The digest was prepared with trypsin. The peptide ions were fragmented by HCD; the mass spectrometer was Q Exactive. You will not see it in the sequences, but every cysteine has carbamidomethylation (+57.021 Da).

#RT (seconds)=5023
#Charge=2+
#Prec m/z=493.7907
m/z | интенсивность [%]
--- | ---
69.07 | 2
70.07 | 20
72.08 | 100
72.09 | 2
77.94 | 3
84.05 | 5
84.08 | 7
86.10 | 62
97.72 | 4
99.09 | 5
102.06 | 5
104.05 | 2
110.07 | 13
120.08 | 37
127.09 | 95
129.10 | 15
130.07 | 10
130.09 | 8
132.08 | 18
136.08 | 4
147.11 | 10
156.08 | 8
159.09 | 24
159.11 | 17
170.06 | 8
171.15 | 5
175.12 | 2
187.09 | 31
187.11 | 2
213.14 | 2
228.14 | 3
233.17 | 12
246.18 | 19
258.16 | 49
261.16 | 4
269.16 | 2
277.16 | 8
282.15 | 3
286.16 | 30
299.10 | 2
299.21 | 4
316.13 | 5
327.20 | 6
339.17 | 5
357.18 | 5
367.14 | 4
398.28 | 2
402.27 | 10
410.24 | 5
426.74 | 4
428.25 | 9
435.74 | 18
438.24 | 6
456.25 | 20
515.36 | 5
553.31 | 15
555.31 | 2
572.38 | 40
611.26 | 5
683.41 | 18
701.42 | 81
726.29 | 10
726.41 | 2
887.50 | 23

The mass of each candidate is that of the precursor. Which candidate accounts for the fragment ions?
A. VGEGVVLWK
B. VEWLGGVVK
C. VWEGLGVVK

Pick C, VWEGLGVVK. b and y ions matched in the spectrum: 3 for A, 5 for B and 8 for C.

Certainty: confident
Peaks accounted for: 147.11 [y1] | 246.18 [y2] | 402.27 [y4] | 515.36 [y5] | 572.38 [y6] | 701.42 [y7] | 887.50 [y8] | 286.16 [b2] | 129.10 [y1-H2O] | 130.09 [y1-NH3] | 683.41 [y7-H2O] | 435.74 [y8-NH3++] | 258.16 [a2] | 228.14 [int(GLG)] | 316.13 [int(WE)] | 327.20 [int(GLGV)] | 357.18 [int(EGLG)] | 72.08 [immonium V] | 84.05 [immonium E-H2O] | 84.08 [immonium K-NH3] | 86.10 [immonium L/I] | 102.06 [immonium E] | 159.09 [immonium W]